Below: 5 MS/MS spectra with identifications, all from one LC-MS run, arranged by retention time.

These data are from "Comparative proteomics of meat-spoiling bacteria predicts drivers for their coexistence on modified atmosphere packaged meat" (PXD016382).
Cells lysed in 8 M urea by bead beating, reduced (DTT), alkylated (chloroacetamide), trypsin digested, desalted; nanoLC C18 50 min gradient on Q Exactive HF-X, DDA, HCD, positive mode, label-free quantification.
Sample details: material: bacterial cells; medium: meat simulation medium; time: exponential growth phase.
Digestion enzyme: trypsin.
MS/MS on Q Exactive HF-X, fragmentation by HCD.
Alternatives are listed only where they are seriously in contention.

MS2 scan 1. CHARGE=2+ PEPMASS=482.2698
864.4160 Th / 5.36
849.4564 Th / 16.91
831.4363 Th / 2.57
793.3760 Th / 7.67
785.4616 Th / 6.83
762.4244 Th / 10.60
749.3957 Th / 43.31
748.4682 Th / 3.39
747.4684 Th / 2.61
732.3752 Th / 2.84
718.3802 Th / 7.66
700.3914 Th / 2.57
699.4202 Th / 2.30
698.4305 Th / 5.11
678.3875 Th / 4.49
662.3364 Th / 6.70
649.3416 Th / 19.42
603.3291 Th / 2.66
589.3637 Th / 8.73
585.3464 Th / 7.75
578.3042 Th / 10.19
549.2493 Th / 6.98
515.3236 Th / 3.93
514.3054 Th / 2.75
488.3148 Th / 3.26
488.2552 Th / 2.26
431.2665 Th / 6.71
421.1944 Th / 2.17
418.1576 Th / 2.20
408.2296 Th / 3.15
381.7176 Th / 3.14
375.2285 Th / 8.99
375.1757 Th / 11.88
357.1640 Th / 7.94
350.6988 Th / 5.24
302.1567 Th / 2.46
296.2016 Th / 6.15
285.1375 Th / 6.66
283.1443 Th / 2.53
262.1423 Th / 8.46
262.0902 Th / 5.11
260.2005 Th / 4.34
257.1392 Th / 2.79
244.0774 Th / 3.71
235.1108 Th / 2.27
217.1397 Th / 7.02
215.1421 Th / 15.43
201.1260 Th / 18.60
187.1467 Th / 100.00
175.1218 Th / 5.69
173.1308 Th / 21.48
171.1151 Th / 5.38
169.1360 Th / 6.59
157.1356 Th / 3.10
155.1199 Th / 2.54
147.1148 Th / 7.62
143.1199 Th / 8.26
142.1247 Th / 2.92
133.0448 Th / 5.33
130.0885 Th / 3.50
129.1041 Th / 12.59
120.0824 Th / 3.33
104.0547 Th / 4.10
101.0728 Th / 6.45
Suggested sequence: TIC[Carbamidomethyl]TIIDK
Conf.: 99%
Other candidates: n/a
Peak annotations:
864.4160 Th / 5.36 <?>
849.4564 Th / 16.91 <?>
831.4363 Th / 2.57 <?>
793.3760 Th / 7.67 <?>
785.4616 Th / 6.83 <?>
762.4244 Th / 10.60 <?>
749.3957 Th / 43.31 <y6>
748.4682 Th / 3.39 <?>
747.4684 Th / 2.61 <?>
732.3752 Th / 2.84 <y6-NH3>
718.3802 Th / 7.66 <?>
700.3914 Th / 2.57 <?>
699.4202 Th / 2.30 <?>
698.4305 Th / 5.11 <?>
678.3875 Th / 4.49 <?>
662.3364 Th / 6.70 <?>
649.3416 Th / 19.42 <?>
603.3291 Th / 2.66 <?>
589.3637 Th / 8.73 <y5>
585.3464 Th / 7.75 <?>
578.3042 Th / 10.19 <?>
549.2493 Th / 6.98 <?>
515.3236 Th / 3.93 <?>
514.3054 Th / 2.75 <?>
488.3148 Th / 3.26 <y4>
488.2552 Th / 2.26 <?>
431.2665 Th / 6.71 <?>
421.1944 Th / 2.17 <?>
418.1576 Th / 2.20 <?>
408.2296 Th / 3.15 <?>
381.7176 Th / 3.14 <?>
375.2285 Th / 8.99 <y3>
375.1757 Th / 11.88 <b3>
357.1640 Th / 7.94 <b3-H2O>
350.6988 Th / 5.24 <?>
302.1567 Th / 2.46 <?>
296.2016 Th / 6.15 <?>
285.1375 Th / 6.66 <?>
283.1443 Th / 2.53 <?>
262.1423 Th / 8.46 <y2>
262.0902 Th / 5.11 <internal C[Carbamidomethyl]T>
260.2005 Th / 4.34 <?>
257.1392 Th / 2.79 <?>
244.0774 Th / 3.71 <internal C[Carbamidomethyl]T-H2O>
235.1108 Th / 2.27 <?>
217.1397 Th / 7.02 <?>
215.1421 Th / 15.43 <b2>
201.1260 Th / 18.60 <?>
187.1467 Th / 100.00 <a2>
175.1218 Th / 5.69 <?>
173.1308 Th / 21.48 <?>
171.1151 Th / 5.38 <?>
169.1360 Th / 6.59 <?>
157.1356 Th / 3.10 <?>
155.1199 Th / 2.54 <?>
147.1148 Th / 7.62 <y1>
143.1199 Th / 8.26 <?>
142.1247 Th / 2.92 <?>
133.0448 Th / 5.33 <imm(C(cam))>
130.0885 Th / 3.50 <y1-NH3>
129.1041 Th / 12.59 <y1-H2O>
120.0824 Th / 3.33 <?>
104.0547 Th / 4.10 <?>
101.0728 Th / 6.45 <?>
Looks chimeric with: VAMIQMDR [z=2] - b2 171.1151, y1 175.1218, b3 302.1567, y3 421.1944, y4 549.2493, y5 662.3364, y6 793.3760, y7 864.4160

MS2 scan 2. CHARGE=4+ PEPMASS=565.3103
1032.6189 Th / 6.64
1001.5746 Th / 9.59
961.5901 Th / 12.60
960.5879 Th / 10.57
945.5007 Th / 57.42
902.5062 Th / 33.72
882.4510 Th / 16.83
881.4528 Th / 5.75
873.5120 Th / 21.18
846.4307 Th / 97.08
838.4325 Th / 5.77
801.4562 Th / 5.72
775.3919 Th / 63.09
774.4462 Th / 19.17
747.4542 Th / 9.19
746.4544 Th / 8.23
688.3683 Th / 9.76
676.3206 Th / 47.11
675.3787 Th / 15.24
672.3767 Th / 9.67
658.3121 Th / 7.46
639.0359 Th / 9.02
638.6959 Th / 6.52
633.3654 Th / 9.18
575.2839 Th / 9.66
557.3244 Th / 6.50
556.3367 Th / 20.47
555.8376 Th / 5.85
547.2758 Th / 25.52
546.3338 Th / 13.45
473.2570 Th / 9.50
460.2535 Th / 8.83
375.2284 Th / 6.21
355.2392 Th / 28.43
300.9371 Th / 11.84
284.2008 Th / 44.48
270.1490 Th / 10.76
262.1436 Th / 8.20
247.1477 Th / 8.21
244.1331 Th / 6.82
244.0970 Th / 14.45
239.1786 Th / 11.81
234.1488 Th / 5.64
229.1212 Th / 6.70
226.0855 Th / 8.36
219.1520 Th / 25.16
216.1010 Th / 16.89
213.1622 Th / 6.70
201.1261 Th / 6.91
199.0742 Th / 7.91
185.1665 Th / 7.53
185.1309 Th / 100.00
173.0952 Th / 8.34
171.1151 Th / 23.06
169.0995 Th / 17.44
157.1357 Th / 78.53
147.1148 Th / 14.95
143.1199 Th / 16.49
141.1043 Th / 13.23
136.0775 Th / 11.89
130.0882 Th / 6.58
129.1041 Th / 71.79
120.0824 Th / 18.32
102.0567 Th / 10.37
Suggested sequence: NETAAIKEDGDKIVVESALQK
Conf.: 90%
Other candidates: n/a
Peak annotations:
1032.6189 Th / 6.64 <?>
1001.5746 Th / 9.59 <?>
961.5901 Th / 12.60 <?>
960.5879 Th / 10.57 <?>
945.5007 Th / 57.42 <?>
902.5062 Th / 33.72 <?>
882.4510 Th / 16.83 <?>
881.4528 Th / 5.75 <?>
873.5120 Th / 21.18 <y8>
846.4307 Th / 97.08 <?>
838.4325 Th / 5.77 <?>
801.4562 Th / 5.72 <?>
775.3919 Th / 63.09 <?>
774.4462 Th / 19.17 <y7>
747.4542 Th / 9.19 <?>
746.4544 Th / 8.23 <?>
688.3683 Th / 9.76 <?>
676.3206 Th / 47.11 <?>
675.3787 Th / 15.24 <y6>
672.3767 Th / 9.67 <y19+++>
658.3121 Th / 7.46 <?>
639.0359 Th / 9.02 <y18+++ isotope>
638.6959 Th / 6.52 <y18+++>
633.3654 Th / 9.18 <?>
575.2839 Th / 9.66 <?>
557.3244 Th / 6.50 <?>
556.3367 Th / 20.47 <?>
555.8376 Th / 5.85 <?>
547.2758 Th / 25.52 <?>
546.3338 Th / 13.45 <y5>
473.2570 Th / 9.50 <?>
460.2535 Th / 8.83 <?>
375.2284 Th / 6.21 <?>
355.2392 Th / 28.43 <?>
300.9371 Th / 11.84 <?>
284.2008 Th / 44.48 <?>
270.1490 Th / 10.76 <?>
262.1436 Th / 8.20 <?>
247.1477 Th / 8.21 <?>
244.1331 Th / 6.82 <?>
244.0970 Th / 14.45 <b2>
239.1786 Th / 11.81 <?>
234.1488 Th / 5.64 <?>
229.1212 Th / 6.70 <?>
226.0855 Th / 8.36 <b2-H2O>
219.1520 Th / 25.16 <?>
216.1010 Th / 16.89 <a2>
213.1622 Th / 6.70 <?>
201.1261 Th / 6.91 <?>
199.0742 Th / 7.91 <?>
185.1665 Th / 7.53 <?>
185.1309 Th / 100.00 <?>
173.0952 Th / 8.34 <?>
171.1151 Th / 23.06 <?>
169.0995 Th / 17.44 <?>
157.1357 Th / 78.53 <?>
147.1148 Th / 14.95 <y1>
143.1199 Th / 16.49 <?>
141.1043 Th / 13.23 <?>
136.0775 Th / 11.89 <?>
130.0882 Th / 6.58 <y1-NH3>
129.1041 Th / 71.79 <y1-H2O>
120.0824 Th / 18.32 <?>
102.0567 Th / 10.37 <imm(E)>
Looks chimeric with: ALVAVEGDIDK [z=2] - b2 185.1309, y2 262.1436, b3 284.2008, b4 355.2392, y3 375.2284, y5 547.2758, y6 676.3206, y7 775.3919, y8 846.4307, y9 945.5007

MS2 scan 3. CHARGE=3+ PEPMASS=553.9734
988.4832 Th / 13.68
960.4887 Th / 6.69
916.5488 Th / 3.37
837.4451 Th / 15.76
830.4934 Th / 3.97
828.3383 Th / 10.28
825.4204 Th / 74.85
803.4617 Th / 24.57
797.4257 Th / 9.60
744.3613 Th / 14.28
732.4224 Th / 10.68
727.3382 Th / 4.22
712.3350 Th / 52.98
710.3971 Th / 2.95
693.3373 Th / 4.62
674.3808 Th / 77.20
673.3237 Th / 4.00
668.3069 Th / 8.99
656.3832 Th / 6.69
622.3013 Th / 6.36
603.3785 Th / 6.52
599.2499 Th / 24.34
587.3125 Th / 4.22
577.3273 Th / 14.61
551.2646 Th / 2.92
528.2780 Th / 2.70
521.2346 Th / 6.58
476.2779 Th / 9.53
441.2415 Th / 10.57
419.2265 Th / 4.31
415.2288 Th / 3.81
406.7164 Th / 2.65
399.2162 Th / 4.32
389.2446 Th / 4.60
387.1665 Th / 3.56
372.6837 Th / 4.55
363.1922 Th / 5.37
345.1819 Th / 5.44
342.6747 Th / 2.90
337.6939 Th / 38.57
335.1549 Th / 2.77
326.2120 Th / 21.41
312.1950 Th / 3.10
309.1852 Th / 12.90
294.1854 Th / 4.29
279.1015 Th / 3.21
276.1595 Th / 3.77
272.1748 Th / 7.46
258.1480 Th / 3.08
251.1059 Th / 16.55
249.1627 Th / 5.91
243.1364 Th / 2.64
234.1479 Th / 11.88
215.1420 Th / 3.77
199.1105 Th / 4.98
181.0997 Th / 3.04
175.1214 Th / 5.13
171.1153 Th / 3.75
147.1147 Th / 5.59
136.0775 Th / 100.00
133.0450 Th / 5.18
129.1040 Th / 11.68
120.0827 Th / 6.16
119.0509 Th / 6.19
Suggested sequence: TKEEANALAETLLEK
Conf.: 90%
Other candidates: n/a
Peak annotations:
988.4832 Th / 13.68 <?>
960.4887 Th / 6.69 <?>
916.5488 Th / 3.37 <y8>
837.4451 Th / 15.76 <?>
830.4934 Th / 3.97 <?>
828.3383 Th / 10.28 <?>
825.4204 Th / 74.85 <?>
803.4617 Th / 24.57 <y7>
797.4257 Th / 9.60 <?>
744.3613 Th / 14.28 <b7>
732.4224 Th / 10.68 <y6>
727.3382 Th / 4.22 <b7-NH3>
712.3350 Th / 52.98 <?>
710.3971 Th / 2.95 <?>
693.3373 Th / 4.62 <?>
674.3808 Th / 77.20 <?>
673.3237 Th / 4.00 <b6>
668.3069 Th / 8.99 <?>
656.3832 Th / 6.69 <?>
622.3013 Th / 6.36 <?>
603.3785 Th / 6.52 <y5>
599.2499 Th / 24.34 <?>
587.3125 Th / 4.22 <?>
577.3273 Th / 14.61 <?>
551.2646 Th / 2.92 <?>
528.2780 Th / 2.70 <?>
521.2346 Th / 6.58 <?>
476.2779 Th / 9.53 <?>
441.2415 Th / 10.57 <?>
419.2265 Th / 4.31 <?>
415.2288 Th / 3.81 <?>
406.7164 Th / 2.65 <?>
399.2162 Th / 4.32 <?>
389.2446 Th / 4.60 <y3>
387.1665 Th / 3.56 <?>
372.6837 Th / 4.55 <b7++>
363.1922 Th / 5.37 <?>
345.1819 Th / 5.44 <?>
342.6747 Th / 2.90 <?>
337.6939 Th / 38.57 <?>
335.1549 Th / 2.77 <?>
326.2120 Th / 21.41 <?>
312.1950 Th / 3.10 <?>
309.1852 Th / 12.90 <?>
294.1854 Th / 4.29 <?>
279.1015 Th / 3.21 <?>
276.1595 Th / 3.77 <y2>
272.1748 Th / 7.46 <?>
258.1480 Th / 3.08 <y2-H2O>
251.1059 Th / 16.55 <?>
249.1627 Th / 5.91 <?>
243.1364 Th / 2.64 <?>
234.1479 Th / 11.88 <?>
215.1420 Th / 3.77 <?>
199.1105 Th / 4.98 <?>
181.0997 Th / 3.04 <?>
175.1214 Th / 5.13 <?>
171.1153 Th / 3.75 <?>
147.1147 Th / 5.59 <y1>
136.0775 Th / 100.00 <?>
133.0450 Th / 5.18 <?>
129.1040 Th / 11.68 <y1-H2O>
120.0827 Th / 6.16 <?>
119.0509 Th / 6.19 <?>
Looks chimeric with: DDRPDLLYPTLESK [z=3] - y2 234.1479, y3 363.1922, b3 387.1665, y4 476.2779, y5 577.3273, b5 599.2499, y6 674.3808, b6 712.3350, b7 825.4204, y7 837.4451, b8 988.4832

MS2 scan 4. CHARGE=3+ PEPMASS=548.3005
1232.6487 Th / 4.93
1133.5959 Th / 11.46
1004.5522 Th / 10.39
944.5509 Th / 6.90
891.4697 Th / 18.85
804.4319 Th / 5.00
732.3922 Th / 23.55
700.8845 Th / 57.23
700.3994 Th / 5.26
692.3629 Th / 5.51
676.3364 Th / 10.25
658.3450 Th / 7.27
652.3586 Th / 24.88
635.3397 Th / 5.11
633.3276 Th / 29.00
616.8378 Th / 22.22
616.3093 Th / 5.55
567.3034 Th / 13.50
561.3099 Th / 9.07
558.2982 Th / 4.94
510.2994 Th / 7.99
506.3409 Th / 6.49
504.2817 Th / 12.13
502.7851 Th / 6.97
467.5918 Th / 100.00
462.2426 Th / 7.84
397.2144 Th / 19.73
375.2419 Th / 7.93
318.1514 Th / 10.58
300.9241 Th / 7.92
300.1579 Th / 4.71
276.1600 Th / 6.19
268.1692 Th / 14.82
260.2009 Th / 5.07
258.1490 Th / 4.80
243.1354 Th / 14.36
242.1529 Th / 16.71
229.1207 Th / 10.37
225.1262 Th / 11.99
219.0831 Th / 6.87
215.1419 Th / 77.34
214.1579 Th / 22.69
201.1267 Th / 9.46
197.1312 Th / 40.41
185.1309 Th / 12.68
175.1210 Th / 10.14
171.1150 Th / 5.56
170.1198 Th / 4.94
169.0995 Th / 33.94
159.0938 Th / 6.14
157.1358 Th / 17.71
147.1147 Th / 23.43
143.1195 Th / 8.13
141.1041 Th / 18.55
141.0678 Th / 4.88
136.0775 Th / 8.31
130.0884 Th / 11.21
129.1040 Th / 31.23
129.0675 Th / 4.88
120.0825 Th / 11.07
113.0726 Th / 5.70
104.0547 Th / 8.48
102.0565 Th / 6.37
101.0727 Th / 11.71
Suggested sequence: ELPAVEISKDVWEK
Conf.: 99%
Other candidates: n/a
Peak annotations:
1232.6487 Th / 4.93 <?>
1133.5959 Th / 11.46 <y9>
1004.5522 Th / 10.39 <y8>
944.5509 Th / 6.90 <?>
891.4697 Th / 18.85 <y7>
804.4319 Th / 5.00 <y6>
732.3922 Th / 23.55 <?>
700.8845 Th / 57.23 <y12++>
700.3994 Th / 5.26 <?>
692.3629 Th / 5.51 <y12-NH3++>
676.3364 Th / 10.25 <y5>
658.3450 Th / 7.27 <?>
652.3586 Th / 24.88 <y11++>
635.3397 Th / 5.11 <?>
633.3276 Th / 29.00 <?>
616.8378 Th / 22.22 <y10++>
616.3093 Th / 5.55 <?>
567.3034 Th / 13.50 <y9++>
561.3099 Th / 9.07 <y4>
558.2982 Th / 4.94 <y9-H2O++>
510.2994 Th / 7.99 <b5>
506.3409 Th / 6.49 <?>
504.2817 Th / 12.13 <?>
502.7851 Th / 6.97 <y8++>
467.5918 Th / 100.00 <y12+++>
462.2426 Th / 7.84 <y3>
397.2144 Th / 19.73 <internal PAVE>
375.2419 Th / 7.93 <?>
318.1514 Th / 10.58 <?>
300.9241 Th / 7.92 <?>
300.1579 Th / 4.71 <internal AVE>
276.1600 Th / 6.19 <y2>
268.1692 Th / 14.82 <internal PAV>
260.2009 Th / 5.07 <?>
258.1490 Th / 4.80 <y2-H2O>
243.1354 Th / 14.36 <b2>
242.1529 Th / 16.71 <?>
229.1207 Th / 10.37 <?>
225.1262 Th / 11.99 <b2-H2O>
219.0831 Th / 6.87 <?>
215.1419 Th / 77.34 <a2>
214.1579 Th / 22.69 <?>
201.1267 Th / 9.46 <?>
197.1312 Th / 40.41 <?>
185.1309 Th / 12.68 <?>
175.1210 Th / 10.14 <?>
171.1150 Th / 5.56 <?>
170.1198 Th / 4.94 <?>
169.0995 Th / 33.94 <?>
159.0938 Th / 6.14 <imm(W)>
157.1358 Th / 17.71 <?>
147.1147 Th / 23.43 <y1>
143.1195 Th / 8.13 <?>
141.1041 Th / 18.55 <?>
141.0678 Th / 4.88 <?>
136.0775 Th / 8.31 <?>
130.0884 Th / 11.21 <y1-NH3>
129.1040 Th / 31.23 <y1-H2O>
129.0675 Th / 4.88 <?>
120.0825 Th / 11.07 <?>
113.0726 Th / 5.70 <?>
104.0547 Th / 8.48 <?>
102.0565 Th / 6.37 <a1>
101.0727 Th / 11.71 <?>

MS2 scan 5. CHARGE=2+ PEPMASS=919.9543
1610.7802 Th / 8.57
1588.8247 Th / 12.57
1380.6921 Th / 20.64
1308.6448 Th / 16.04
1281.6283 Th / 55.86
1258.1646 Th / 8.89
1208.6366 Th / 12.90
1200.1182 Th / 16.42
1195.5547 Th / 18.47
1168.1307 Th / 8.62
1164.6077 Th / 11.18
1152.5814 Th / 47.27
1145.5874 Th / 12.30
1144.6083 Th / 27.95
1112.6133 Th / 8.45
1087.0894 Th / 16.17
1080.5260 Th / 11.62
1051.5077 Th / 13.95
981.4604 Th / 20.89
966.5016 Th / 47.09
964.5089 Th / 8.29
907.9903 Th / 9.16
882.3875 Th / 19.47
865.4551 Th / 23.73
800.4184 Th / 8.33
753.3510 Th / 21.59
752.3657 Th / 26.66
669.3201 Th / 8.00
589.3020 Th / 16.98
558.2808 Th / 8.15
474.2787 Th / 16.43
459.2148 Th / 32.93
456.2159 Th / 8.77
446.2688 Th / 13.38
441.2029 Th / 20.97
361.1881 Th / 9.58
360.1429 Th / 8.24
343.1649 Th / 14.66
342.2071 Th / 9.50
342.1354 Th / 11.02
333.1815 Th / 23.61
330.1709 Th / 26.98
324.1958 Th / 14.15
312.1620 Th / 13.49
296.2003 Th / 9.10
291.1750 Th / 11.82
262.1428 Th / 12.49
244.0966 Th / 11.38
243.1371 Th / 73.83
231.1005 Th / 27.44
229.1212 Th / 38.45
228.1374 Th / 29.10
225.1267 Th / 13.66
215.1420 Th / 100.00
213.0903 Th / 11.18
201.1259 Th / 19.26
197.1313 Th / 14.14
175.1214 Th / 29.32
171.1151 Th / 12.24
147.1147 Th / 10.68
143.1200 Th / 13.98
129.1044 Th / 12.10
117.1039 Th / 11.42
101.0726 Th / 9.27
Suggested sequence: VETEVEWTLYDLADR
Conf.: 99%
Other candidates: n/a
Peak annotations:
1610.7802 Th / 8.57 <y13>
1588.8247 Th / 12.57 <?>
1380.6921 Th / 20.64 <y11>
1308.6448 Th / 16.04 <?>
1281.6283 Th / 55.86 <y10>
1258.1646 Th / 8.89 <?>
1208.6366 Th / 12.90 <?>
1200.1182 Th / 16.42 <?>
1195.5547 Th / 18.47 <?>
1168.1307 Th / 8.62 <?>
1164.6077 Th / 11.18 <?>
1152.5814 Th / 47.27 <y9>
1145.5874 Th / 12.30 <?>
1144.6083 Th / 27.95 <?>
1112.6133 Th / 8.45 <?>
1087.0894 Th / 16.17 <?>
1080.5260 Th / 11.62 <?>
1051.5077 Th / 13.95 <?>
981.4604 Th / 20.89 <?>
966.5016 Th / 47.09 <y8>
964.5089 Th / 8.29 <?>
907.9903 Th / 9.16 <?>
882.3875 Th / 19.47 <?>
865.4551 Th / 23.73 <y7>
800.4184 Th / 8.33 <?>
753.3510 Th / 21.59 <?>
752.3657 Th / 26.66 <y6>
669.3201 Th / 8.00 <b6-H2O>
589.3020 Th / 16.98 <y5>
558.2808 Th / 8.15 <b5>
474.2787 Th / 16.43 <?>
459.2148 Th / 32.93 <b4>
456.2159 Th / 8.77 <?>
446.2688 Th / 13.38 <?>
441.2029 Th / 20.97 <b4-H2O>
361.1881 Th / 9.58 <y3>
360.1429 Th / 8.24 <internal ETE>
343.1649 Th / 14.66 <?>
342.2071 Th / 9.50 <?>
342.1354 Th / 11.02 <internal ETE-H2O>
333.1815 Th / 23.61 <?>
330.1709 Th / 26.98 <b3>
324.1958 Th / 14.15 <?>
312.1620 Th / 13.49 <b3-H2O>
296.2003 Th / 9.10 <?>
291.1750 Th / 11.82 <?>
262.1428 Th / 12.49 <?>
244.0966 Th / 11.38 <?>
243.1371 Th / 73.83 <?>
231.1005 Th / 27.44 <?>
229.1212 Th / 38.45 <b2>
228.1374 Th / 29.10 <?>
225.1267 Th / 13.66 <?>
215.1420 Th / 100.00 <?>
213.0903 Th / 11.18 <?>
201.1259 Th / 19.26 <a2>
197.1313 Th / 14.14 <?>
175.1214 Th / 29.32 <y1>
171.1151 Th / 12.24 <?>
147.1147 Th / 10.68 <?>
143.1200 Th / 13.98 <?>
129.1044 Th / 12.10 <?>
117.1039 Th / 11.42 <?>
101.0726 Th / 9.27 <?>
Looks chimeric with: EIVQDGTSILISSHLLSEM[Oxidation]ELLADK [z=3] - y1 147.1147, b2 243.1371, y2 262.1428, y3 333.1815, b3 342.2071, y4 446.2688, y9 1051.5077